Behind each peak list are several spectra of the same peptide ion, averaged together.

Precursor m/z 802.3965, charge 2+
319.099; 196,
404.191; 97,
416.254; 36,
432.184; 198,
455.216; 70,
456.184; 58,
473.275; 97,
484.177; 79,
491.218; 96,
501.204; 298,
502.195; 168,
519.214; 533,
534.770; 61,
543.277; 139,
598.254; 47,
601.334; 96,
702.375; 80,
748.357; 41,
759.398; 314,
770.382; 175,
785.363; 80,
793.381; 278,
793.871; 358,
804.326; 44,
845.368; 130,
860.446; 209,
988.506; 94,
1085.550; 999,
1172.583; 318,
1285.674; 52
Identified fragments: y_3 416.254, y_4 473.275, y_5 601.334, y_6 702.375, y_7 759.398, y_8 860.446, y_9 988.506, y_10 1085.550, y_10^2 543.277, y_11 1172.583, y_12 1285.674, b_3 319.099, b_4 432.184, b_5 519.214, b_8 845.368, y_10-NH3^2 534.770, b_5-CH4SO 455.216, b_5-H2O 501.204, b_6-H2O 598.254, a_4 404.191, a_5 491.218, p-CH4SO^2 770.382, p-H2O^2 793.381, p-NH3^2 793.871
Putative peptide: M(ox)GNLSPQTGTQGQIR, 99%
PTMs: oxidation on M1; Intensity explained: 91%; Backbone bonds with an ion: 10 of 14; Source protein: Peroxidase 66 (PER66, A5H454); Species: Zea mays; Stretches of unproven order: M1-N3, Q13-R15

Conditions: The origin of the sample is Zea mays. The method of fragmentation was CID.